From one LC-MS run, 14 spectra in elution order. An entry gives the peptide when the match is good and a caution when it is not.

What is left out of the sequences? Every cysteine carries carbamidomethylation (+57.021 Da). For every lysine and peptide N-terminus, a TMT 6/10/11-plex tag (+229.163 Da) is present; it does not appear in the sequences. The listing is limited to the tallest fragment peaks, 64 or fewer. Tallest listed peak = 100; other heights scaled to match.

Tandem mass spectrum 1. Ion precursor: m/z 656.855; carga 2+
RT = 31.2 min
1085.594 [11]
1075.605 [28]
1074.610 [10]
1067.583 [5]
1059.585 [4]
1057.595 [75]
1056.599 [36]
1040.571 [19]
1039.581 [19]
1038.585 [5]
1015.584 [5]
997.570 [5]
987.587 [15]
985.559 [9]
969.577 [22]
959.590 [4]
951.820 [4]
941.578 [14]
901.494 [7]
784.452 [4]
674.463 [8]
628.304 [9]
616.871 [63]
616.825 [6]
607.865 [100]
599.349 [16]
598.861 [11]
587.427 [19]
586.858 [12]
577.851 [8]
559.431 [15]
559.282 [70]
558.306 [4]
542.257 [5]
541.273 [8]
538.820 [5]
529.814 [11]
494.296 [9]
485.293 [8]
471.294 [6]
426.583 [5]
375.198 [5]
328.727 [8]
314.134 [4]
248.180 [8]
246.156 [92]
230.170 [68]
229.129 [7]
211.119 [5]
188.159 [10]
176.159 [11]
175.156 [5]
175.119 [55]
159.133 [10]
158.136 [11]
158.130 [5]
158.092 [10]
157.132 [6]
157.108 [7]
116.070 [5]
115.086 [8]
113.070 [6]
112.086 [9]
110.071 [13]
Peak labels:
  175.12 y1 +R
  246.16 y2 +A
  375.20 y3 +E
  559.28 y5 +PS
  587.43 b1 +K
  157.11 y1-H2O
  158.09 y1-NH3
  229.13 y2-NH3
  541.27 y5-H2O
  542.26 y5-NH3
  628.30 y6-H3PO4
  969.58 b5-H3PO4
  485.29 b5-H3PO4++
  559.43 a1
  607.87 p-H3PO4++
  314.13 internal-PSE
  112.09 R-NH3 immonium
  230.17 intact tag
Putative peptide: KS(+79.97)PSEAR 0.98
Bonds covered: 5 of 6

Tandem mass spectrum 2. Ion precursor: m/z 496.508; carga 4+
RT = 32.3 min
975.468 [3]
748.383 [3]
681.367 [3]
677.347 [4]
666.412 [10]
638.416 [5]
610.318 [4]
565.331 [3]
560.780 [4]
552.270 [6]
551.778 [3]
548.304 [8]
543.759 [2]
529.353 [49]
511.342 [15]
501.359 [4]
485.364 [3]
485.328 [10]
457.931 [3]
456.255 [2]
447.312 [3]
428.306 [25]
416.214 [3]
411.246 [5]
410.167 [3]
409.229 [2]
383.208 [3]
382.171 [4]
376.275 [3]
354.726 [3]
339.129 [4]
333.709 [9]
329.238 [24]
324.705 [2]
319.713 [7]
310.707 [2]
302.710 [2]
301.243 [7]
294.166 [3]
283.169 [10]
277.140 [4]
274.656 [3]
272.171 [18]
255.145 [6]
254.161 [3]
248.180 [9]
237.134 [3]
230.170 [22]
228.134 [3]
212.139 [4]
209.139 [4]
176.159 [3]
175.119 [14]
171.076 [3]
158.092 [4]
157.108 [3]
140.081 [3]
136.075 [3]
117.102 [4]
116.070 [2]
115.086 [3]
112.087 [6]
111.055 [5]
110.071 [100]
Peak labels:
  175.12 y1 +R
  272.17 y2 +P
  565.33 y4 +HR
  283.17 y4++
  383.21 y6++ +AE
  329.24 b1 +V
  428.31 b2 +V
  529.35 b3 +T
  666.41 b4 +H
  333.71 b4++
  157.11 y1-H2O
  158.09 y1-NH3
  254.16 y2-H2O
  255.15 y2-NH3
  411.25 y3-NH3
  548.30 y4-NH3
  274.66 y4-NH3++
  677.35 y5-NH3
  748.38 y6-NH3
  560.78 y10-H3PO4++
  610.32 y11-H3PO4++
  511.34 b3-H2O
  324.71 b4-H2O++
  301.24 a1
  501.36 a3
  638.42 a4
  209.14 internal-HV-CO
  228.13 internal-VQ
  237.13 internal-HV
  294.17 internal-HR
  110.07 H immonium
  112.09 R-NH3 immonium
  230.17 intact tag
Putative peptide: VVTHVQS(+79.97)GTAEHRPR 0.65 or VVTHVQSGT(+79.97)AEHRPR 0.35
The doubt is over which residue is modified.

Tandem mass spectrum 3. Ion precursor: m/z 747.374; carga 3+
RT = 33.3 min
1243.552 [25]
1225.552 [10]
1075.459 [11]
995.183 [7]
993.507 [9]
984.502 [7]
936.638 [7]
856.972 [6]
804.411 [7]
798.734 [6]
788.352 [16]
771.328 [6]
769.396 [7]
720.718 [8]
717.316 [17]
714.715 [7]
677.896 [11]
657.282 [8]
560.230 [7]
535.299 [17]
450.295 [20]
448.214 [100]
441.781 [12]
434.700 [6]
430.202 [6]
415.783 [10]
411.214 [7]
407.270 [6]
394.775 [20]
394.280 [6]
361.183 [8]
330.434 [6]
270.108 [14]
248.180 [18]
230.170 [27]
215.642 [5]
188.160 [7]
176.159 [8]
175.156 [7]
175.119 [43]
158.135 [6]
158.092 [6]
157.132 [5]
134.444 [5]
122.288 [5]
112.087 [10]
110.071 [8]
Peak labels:
  175.12 y1 +R
  361.18 y3 +GE
  448.21 y4 +S
  717.32 y7 +PGD
  788.35 y8 +A
  1075.46 y11 +SAE
  1243.55 y13 +PA
  415.78 b3++ +KSR
  158.09 y1-NH3
  430.20 y4-H2O
  771.33 y8-NH3
  1225.55 y13-H2O
  407.27 b3-NH3++
  450.30 b4-H3PO4++
  677.90 b9-H3PO4++
  714.72 p-H3PO4+++
  270.11 internal-PGD
  112.09 R-NH3 immonium
  230.17 intact tag
Putative peptide: KSRS(+79.97)PASAEAPGDSGER 0.98
Bonds covered: 8 of 16

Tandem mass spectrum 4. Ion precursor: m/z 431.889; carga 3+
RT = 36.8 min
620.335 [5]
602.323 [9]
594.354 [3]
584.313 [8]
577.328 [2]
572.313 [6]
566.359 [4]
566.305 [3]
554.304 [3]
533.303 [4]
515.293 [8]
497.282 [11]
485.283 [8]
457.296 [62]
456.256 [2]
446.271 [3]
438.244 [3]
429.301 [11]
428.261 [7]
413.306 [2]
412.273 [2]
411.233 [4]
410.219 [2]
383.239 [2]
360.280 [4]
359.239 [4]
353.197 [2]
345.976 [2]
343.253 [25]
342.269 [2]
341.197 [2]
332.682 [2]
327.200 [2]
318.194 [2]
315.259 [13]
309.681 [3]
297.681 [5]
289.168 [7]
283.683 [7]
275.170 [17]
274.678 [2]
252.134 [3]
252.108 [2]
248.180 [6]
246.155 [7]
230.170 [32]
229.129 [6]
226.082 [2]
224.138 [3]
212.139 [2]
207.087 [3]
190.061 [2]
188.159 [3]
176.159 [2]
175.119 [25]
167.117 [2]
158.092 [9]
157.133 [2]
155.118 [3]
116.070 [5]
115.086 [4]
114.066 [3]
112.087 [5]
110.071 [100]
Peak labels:
  175.12 y1 +R
  246.16 y2 +A
  359.24 y3 +L
  446.27 y4 +S
  343.25 b1 +I
  457.30 b2 +N
  594.35 b3 +H
  297.68 b3++
  341.20 b4++ +S
  158.09 y1-NH3
  229.13 y2-NH3
  428.26 y4-H2O
  515.29 y5-H3PO4
  602.32 y6-H3PO4
  577.33 b3-NH3
  289.17 b3-NH3++
  332.68 b4-NH3++
  315.26 a1
  429.30 a2
  566.36 a3
  252.11 internal-NH
  110.07 H immonium
  112.09 R-NH3 immonium
  230.17 intact tag
Putative peptide: INHSS(+79.97)SLAR 0.45 or INHS(+79.97)SSLAR 0.40 or INHSSS(+79.97)LAR 0.10
The doubt is over which residue is modified.

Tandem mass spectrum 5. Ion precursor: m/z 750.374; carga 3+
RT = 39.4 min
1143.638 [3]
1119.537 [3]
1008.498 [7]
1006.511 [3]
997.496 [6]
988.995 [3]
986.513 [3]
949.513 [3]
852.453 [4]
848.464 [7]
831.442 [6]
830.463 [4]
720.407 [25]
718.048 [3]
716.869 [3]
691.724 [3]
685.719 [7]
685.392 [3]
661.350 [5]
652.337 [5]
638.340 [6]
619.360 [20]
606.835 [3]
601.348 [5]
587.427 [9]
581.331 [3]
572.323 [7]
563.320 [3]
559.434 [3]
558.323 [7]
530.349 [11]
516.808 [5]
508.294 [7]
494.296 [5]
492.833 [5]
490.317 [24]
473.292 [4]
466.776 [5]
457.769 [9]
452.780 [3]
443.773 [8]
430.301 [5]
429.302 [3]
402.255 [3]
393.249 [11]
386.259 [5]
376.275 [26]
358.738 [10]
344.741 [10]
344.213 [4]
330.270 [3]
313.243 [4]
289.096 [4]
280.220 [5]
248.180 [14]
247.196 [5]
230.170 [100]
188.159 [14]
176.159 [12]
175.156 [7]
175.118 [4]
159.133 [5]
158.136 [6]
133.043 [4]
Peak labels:
  376.28 y1 +K
  490.32 y2 +N
  619.36 y3 +E
  720.41 y4 +T
  848.46 y5 +Q
  1008.50 y6 +C
  587.43 b1 +K
  358.74 b2++ +E
  473.29 y2-NH3
  601.35 y3-H2O
  830.46 y5-H2O
  831.44 y5-NH3
  1119.54 y7-NH3
  393.25 b3-H3PO4++
  457.77 b4-H3PO4++
  508.29 b5-H3PO4++
  1143.64 b6-H3PO4
  572.32 b6-H3PO4++
  652.34 b7-H3PO4++
  559.43 a1
  133.04 C(cam) immonium
  230.17 intact tag
Putative peptide: KES(+79.97)ETQCQTENK 0.75 or KESET(+79.97)QCQTENK 0.25
The doubt is over which residue is modified.

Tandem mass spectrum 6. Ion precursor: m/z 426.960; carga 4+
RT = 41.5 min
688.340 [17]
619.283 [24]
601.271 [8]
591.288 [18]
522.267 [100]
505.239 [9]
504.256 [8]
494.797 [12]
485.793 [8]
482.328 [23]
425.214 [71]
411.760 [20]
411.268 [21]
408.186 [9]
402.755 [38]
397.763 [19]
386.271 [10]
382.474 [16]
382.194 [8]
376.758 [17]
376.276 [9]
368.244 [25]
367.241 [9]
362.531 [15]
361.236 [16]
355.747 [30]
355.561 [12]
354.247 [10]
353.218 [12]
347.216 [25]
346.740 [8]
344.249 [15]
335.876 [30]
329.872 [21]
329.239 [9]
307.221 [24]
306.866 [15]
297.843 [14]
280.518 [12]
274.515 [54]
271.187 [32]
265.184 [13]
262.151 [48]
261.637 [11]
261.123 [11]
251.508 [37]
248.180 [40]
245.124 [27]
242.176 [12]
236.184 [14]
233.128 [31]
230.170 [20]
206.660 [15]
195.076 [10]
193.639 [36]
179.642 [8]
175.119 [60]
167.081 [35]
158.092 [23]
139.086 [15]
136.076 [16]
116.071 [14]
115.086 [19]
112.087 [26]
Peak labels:
  175.12 y1 +R
  262.15 y2 +S
  425.21 y3 +Y
  522.27 y4 +P
  261.64 y4++
  386.27 b1 +R
  193.64 b1++
  376.76 b4++ +LPR
  251.51 b4+++
  158.09 y1-NH3
  245.12 y2-NH3
  408.19 y3-NH3
  504.26 y4-H2O
  505.24 y4-NH3
  591.29 y5-H3PO4
  688.34 y6-H3PO4
  482.33 b2-NH3
  368.24 b4-NH3++
  411.27 b5-H3PO4++
  233.13 internal-PY-CO
  261.12 internal-PY
  112.09 R-NH3 immonium
  136.08 Y immonium
  230.17 intact tag
Putative peptide: RLPRS(+79.97)PS(+79.97)PYSR 0.99
Bonds covered: 6 of 10

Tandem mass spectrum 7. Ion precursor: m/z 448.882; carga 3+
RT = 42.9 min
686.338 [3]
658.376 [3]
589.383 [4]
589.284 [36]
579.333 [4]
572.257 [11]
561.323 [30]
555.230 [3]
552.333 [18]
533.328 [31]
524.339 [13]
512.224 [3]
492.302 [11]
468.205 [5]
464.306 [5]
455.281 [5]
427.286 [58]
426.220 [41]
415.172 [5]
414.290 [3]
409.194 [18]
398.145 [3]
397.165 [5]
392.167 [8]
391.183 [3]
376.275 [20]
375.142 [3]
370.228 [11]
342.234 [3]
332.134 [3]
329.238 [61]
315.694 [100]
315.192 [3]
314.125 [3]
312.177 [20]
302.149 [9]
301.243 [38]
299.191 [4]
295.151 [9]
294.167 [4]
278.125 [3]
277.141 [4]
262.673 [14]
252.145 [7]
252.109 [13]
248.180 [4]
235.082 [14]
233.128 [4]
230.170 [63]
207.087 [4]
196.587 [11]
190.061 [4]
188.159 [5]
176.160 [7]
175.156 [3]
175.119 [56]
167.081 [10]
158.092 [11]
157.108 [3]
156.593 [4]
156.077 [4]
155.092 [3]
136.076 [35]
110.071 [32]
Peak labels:
  175.12 y1 +R
  312.18 y2 +H
  156.59 y2++
  426.22 y3 +N
  589.28 y4 +Y
  686.34 y5 +P
  329.24 b1 +V
  492.30 b2 +Y
  157.11 y1-H2O
  158.09 y1-NH3
  294.17 y2-H2O
  409.19 y3-NH3
  572.26 y4-NH3
  561.32 b3-H3PO4
  658.38 b4-H3PO4
  301.24 a1
  464.31 a2
  252.11 internal-NH
  415.17 internal-YNH
  512.22 internal-PYNH
  110.07 H immonium
  136.08 Y immonium
  230.17 intact tag
Putative peptide: VYS(+79.97)PYNHR 0.99
Bonds covered: 7 of 7

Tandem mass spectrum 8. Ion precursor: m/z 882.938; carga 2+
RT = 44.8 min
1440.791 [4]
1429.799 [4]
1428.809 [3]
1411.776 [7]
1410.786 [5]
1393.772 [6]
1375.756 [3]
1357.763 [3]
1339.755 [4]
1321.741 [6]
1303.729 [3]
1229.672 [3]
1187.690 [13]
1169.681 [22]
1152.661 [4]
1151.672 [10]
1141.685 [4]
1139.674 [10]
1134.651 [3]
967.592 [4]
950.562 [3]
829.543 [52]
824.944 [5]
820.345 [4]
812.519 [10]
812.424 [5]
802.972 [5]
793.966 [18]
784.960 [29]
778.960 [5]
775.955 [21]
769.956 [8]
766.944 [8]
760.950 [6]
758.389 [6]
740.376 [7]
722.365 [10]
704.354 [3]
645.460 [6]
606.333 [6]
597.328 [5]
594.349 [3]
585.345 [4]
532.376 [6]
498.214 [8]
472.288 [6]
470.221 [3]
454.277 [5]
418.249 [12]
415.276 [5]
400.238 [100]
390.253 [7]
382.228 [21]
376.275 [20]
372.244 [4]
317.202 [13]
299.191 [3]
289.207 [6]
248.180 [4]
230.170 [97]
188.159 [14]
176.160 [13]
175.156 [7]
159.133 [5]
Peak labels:
  376.28 y1 +K
  532.38 y2 +R
  645.46 y3 +L
  829.54 y5 +PS
  415.28 y5++
  317.20 b1 +S
  498.21 b2 +T(+79.97)
  812.52 y5-NH3
  1169.68 y9-H3PO4
  585.35 y9-H3PO4++
  400.24 b2-H3PO4
  289.21 a1
  470.22 a2
  454.28 internal-PSLR
  230.17 intact tag
Putative peptide: ST(+79.97)PSSS(+79.97)PSLRK 0.70 or ST(+79.97)PS(+79.97)SSPSLRK 0.20 or ST(+79.97)PSS(+79.97)SPSLRK 0.05
The doubt is over which residue is modified.

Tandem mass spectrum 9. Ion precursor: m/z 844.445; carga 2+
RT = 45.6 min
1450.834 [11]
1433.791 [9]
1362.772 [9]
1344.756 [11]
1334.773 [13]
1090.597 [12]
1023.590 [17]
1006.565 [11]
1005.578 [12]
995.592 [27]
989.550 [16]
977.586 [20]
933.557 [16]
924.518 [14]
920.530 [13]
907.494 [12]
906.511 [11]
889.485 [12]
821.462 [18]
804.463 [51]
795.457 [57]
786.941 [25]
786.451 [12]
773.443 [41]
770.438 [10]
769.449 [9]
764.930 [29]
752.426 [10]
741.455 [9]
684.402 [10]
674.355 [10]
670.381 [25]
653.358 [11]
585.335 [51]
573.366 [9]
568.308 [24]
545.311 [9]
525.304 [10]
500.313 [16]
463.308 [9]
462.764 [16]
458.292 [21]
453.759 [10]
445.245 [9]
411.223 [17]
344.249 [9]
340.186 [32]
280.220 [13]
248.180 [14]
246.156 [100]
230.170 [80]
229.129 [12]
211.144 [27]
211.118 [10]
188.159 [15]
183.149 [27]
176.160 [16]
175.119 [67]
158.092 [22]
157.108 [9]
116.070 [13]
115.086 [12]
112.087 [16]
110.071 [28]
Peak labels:
  175.12 y1 +R
  246.16 y2 +A
  585.34 y5 +PLE
  684.40 y6 +V
  821.46 y7 +H
  920.53 y8 +V
  500.31 b2 +NR
  157.11 y1-H2O
  158.09 y1-NH3
  229.13 y2-NH3
  568.31 y5-NH3
  989.55 y9-H3PO4
  1090.60 y10-H3PO4
  670.38 b4-H3PO4
  769.45 b5-H3PO4
  906.51 b6-H3PO4
  453.76 b6-H3PO4++
  1005.58 b7-H3PO4
  1344.76 b10-H3PO4
  573.37 a3
  795.46 p-H3PO4++
  183.15 internal-PL-CO
  211.14 internal-PL
  340.19 internal-PLE
  411.22 internal-PLEA
  110.07 H immonium
  112.09 R-NH3 immonium
  230.17 intact tag
Putative peptide: NRTS(+79.97)VHVPLEAR 0.95
Bonds covered: 7 of 11

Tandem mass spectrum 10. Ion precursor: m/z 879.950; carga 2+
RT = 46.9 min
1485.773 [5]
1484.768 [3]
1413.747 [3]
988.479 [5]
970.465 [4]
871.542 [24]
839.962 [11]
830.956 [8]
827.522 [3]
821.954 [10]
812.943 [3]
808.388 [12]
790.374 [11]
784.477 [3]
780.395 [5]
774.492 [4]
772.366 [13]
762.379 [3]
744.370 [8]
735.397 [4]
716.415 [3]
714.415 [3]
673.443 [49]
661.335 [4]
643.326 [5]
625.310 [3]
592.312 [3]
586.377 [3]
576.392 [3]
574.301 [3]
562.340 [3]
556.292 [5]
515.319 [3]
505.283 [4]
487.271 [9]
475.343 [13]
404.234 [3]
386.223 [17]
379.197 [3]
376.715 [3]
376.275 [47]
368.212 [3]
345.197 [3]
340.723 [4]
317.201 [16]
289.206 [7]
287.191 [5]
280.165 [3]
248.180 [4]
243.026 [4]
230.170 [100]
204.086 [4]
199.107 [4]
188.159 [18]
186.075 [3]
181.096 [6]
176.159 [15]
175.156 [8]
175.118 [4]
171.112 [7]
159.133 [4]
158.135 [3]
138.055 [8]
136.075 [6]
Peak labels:
  376.28 y1 +K
  475.34 y2 +V
  576.39 y3 +T
  673.44 y4 +P
  774.49 y5 +T
  871.54 y6 +P
  317.20 b1 +S
  404.23 b2 +S
  505.28 b3 +T
  592.31 b4 +S
  386.22 b2-H2O
  487.27 b3-H2O
  574.30 b4-H2O
  661.34 b5-H3PO4
  790.37 b6-H3PO4
  988.48 b8-H3PO4
  289.21 a1
  830.96 p-H3PO4++
  171.11 internal-PT-CO
  181.10 internal-PT-H2O
  199.11 internal-PT
  230.17 intact tag
Putative peptide: SSTSS(+79.97)EPTPTVK 0.95
Bonds covered: 10 of 11

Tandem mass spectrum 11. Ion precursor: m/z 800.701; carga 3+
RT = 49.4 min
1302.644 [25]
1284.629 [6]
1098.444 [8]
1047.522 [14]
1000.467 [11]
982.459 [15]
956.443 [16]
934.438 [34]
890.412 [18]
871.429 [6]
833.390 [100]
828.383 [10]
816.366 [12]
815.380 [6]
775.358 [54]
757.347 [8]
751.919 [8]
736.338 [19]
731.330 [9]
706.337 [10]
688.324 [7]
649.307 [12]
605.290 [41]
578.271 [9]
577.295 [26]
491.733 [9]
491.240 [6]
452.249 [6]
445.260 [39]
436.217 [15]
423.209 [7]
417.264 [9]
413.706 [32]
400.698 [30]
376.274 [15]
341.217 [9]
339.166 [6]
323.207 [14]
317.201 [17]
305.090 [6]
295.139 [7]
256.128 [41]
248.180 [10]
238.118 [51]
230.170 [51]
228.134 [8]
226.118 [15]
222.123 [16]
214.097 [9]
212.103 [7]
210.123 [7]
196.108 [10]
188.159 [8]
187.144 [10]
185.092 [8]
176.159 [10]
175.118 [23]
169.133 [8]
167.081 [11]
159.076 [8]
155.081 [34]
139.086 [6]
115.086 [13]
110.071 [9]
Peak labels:
  175.12 y1 +R
  491.24 y4 +GCV
  578.27 y5 +S
  649.31 y6 +A
  736.34 y7 +S
  833.39 y8 +P
  934.44 y9 +T
  1047.52 y10 +I
  1302.64 y13 +PGT
  317.20 b1 +S
  445.26 b2 +Q
  605.29 b3 +C
  706.34 b4 +T
  1098.44 b7 +S(+79.97)PQ
  815.38 y8-H2O
  816.37 y8-NH3
  1284.63 y13-H2O
  688.32 b4-H2O
  775.36 b5-H3PO4
  1000.47 b7-H3PO4
  417.26 a2
  577.30 a3
  155.08 internal-PG
  159.08 internal-GT
  167.08 internal-PS-H2O
  185.09 internal-PS
  226.12 internal-PQ
  238.12 internal-PGT-H2O
  256.13 internal-PGT
  305.09 internal-SGC
  230.17 intact tag
Putative peptide: SQCTS(+79.97)PQPGTITPSASGCVR 0.98
Bonds covered: 13 of 19

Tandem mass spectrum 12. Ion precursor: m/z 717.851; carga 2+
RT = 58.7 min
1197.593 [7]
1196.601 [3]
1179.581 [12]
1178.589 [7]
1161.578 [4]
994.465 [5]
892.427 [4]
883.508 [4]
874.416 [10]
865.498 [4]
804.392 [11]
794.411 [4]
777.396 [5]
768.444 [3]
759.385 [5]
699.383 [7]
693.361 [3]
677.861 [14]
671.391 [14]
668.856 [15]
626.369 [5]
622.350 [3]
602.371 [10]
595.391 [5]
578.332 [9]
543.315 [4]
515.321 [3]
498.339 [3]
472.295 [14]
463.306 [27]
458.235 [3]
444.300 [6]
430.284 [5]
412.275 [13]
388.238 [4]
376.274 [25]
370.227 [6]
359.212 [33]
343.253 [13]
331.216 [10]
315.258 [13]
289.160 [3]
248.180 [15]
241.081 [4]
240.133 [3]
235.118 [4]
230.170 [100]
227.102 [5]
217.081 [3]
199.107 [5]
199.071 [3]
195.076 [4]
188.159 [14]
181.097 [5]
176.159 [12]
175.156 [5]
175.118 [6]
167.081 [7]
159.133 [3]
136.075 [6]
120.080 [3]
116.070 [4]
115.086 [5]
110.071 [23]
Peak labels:
  376.27 y1 +K
  463.31 y2 +S
  578.33 y3 +D
  693.36 y4 +D
  794.41 y5 +T
  343.25 b1 +L
  994.47 y7-H3PO4
  412.28 b2-H3PO4
  543.32 b3-H3PO4
  759.39 b5-H3PO4
  874.42 b6-H3PO4
  315.26 a1
  668.86 p-H3PO4++
  230.17 intact tag
Putative peptide: LS(+79.97)MTDDSK 0.90 or LSMT(+79.97)DDSK 0.10
The doubt is over which residue is modified.
Bonds covered: 6 of 7

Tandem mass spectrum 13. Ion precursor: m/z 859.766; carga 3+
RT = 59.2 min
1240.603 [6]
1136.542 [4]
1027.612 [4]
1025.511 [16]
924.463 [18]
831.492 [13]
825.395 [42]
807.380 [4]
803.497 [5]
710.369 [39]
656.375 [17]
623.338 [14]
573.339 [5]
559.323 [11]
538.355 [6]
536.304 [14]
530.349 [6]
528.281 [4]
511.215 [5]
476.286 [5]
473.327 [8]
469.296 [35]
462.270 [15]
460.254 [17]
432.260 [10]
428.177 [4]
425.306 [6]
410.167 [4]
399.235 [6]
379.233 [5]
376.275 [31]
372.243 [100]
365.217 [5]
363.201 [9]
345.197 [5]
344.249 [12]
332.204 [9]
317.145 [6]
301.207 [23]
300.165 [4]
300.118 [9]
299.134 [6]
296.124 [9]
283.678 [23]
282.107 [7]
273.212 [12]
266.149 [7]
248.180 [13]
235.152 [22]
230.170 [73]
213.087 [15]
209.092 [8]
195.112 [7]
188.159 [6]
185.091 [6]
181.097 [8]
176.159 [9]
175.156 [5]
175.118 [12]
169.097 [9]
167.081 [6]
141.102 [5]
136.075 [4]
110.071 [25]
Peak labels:
  376.28 y1 +K
  536.30 y2 +C
  623.34 y3 +S
  710.37 y4 +S
  825.40 y5 +D
  924.46 y6 +V
  1025.51 y7 +T
  1240.60 y9 +SQ
  301.21 b1 +A
  372.24 b2 +A
  469.30 b3 +P
  831.49 b7
  807.38 y5-H2O
  1136.54 y8-NH3
  1027.61 b9-H3PO4
  273.21 a1
  344.25 a2
  803.50 a7
  141.10 internal-AP-CO
  169.10 internal-AP
  185.09 internal-PD-CO
  195.11 internal-PP
  213.09 internal-PD
  266.15 internal-APP
  282.11 internal-PDS-H2O
  299.13 internal-SQT-H2O
  300.12 internal-PDS
  317.15 internal-SQT
  363.20 internal-APPP
  379.23 internal-PPAL
  428.18 internal-PDSQ
  460.25 internal-PPPPA
  476.29 internal-PPPAL
  573.34 internal-PPPPAL
  230.17 intact tag
Putative peptide: AAPPPPALT(+79.97)PDSQTVDSSCK 0.90
Bonds covered: 12 of 19

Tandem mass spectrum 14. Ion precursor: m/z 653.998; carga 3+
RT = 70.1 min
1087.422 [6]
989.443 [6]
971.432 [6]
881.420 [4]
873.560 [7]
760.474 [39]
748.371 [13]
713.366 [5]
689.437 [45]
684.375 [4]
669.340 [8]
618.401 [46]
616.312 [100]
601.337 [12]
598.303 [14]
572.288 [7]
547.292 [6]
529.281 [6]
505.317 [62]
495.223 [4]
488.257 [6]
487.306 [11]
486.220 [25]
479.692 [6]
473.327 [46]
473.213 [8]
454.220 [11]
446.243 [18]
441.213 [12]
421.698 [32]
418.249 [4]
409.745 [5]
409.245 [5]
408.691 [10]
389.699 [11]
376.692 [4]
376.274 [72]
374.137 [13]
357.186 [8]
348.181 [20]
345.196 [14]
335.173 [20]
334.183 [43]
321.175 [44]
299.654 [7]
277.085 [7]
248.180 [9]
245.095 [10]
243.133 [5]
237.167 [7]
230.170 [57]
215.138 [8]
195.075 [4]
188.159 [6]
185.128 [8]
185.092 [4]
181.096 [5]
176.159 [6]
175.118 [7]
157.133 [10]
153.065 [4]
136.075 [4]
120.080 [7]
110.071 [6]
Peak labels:
  376.27 y1 +K
  505.32 y2 +E
  618.40 y3 +L
  689.44 y4 +A
  760.47 y5 +A
  873.56 y6 +L
  345.20 b1 +D
  446.24 b2 +T
  547.29 b3 +T
  1087.42 b7
  487.31 y2-H2O
  529.28 b3-H2O
  616.31 b4-H3PO4
  713.37 b5-H3PO4
  989.44 b7-H3PO4
  418.25 a2
  157.13 internal-LA-CO
  185.13 internal-LA
  215.14 internal-EL-CO
  243.13 internal-EL
  245.10 internal-PM(+15.99)
  277.09 internal-M(+15.99)E
  374.14 internal-PM(+15.99)E
  230.17 intact tag
Putative peptide: DTTS(+79.97)PM(+15.99)ELAALEK 0.98
Bonds covered: 9 of 12

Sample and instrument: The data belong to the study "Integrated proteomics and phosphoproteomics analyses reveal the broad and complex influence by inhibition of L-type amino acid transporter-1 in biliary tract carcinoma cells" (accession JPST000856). Species: Homo sapiens. Sample details: strain: KKU-100; material: biliary tract cancer cells; extract: IMAC phosphopeptide enrichment. The digestion used trypsin. Instrument used: Q Exactive.